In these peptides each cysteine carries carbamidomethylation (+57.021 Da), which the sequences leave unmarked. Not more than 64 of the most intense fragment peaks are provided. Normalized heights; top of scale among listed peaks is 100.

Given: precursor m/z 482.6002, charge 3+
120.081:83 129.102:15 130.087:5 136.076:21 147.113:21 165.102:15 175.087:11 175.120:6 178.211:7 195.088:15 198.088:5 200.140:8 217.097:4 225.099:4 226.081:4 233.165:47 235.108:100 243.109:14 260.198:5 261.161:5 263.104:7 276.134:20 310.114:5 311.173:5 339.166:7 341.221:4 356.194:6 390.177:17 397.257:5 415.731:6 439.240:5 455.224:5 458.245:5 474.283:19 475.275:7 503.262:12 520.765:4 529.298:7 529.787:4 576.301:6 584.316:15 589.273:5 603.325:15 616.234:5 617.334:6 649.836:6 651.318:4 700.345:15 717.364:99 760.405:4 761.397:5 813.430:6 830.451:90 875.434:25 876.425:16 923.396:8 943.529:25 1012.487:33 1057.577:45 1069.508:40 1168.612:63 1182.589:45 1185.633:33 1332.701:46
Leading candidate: IFQNIINEGNRK
Posterior probability: 99%
Error: +0.1 ppm
Explained intensity: 61%
Bonds covered: 9 of 11
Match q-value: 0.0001
Precursor neutral mass: 1444.779 Da
Order not fixed by the main ion series: G9-R11
Annotation: 120.08 -> imm(F); 129.10 -> y_1-H2O; 130.09 -> y_1-NH3; 147.11 -> y_1; 233.17 -> a_2; 243.11 -> internal QN; 261.16 -> b_2; 276.13 -> internal FQ; 341.22 -> internal NII; 356.19 -> internal QNI; 390.18 -> internal FQN; 415.73 -> y_7++; 474.28 -> y_4; 503.26 -> b_4; 529.30 -> y_9++; 584.32 -> y_10-H2O++; 603.33 -> y_5; 700.35 -> y_6-NH3; 717.36 -> y_6; 813.43 -> y_7-NH3; 830.45 -> y_7; 943.53 -> y_8; 1057.58 -> y_9; 1168.61 -> y_10-NH3; 1185.63 -> y_10; 1332.70 -> y_11

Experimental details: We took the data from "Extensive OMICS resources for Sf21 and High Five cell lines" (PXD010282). Species in the dataset: Spodoptera frugiperda and Trichoplusia ni. The sample: strain: High Five; material: cells; extract: tryptic peptides, high pH reversed-phase prefractionated; method: MaxQuant Andromeda peak list, HCD FTMS. The enzyme used for digestion was trypsin. Where isotope peaks gave a fragment's charge, it was converted to its singly charged m/z.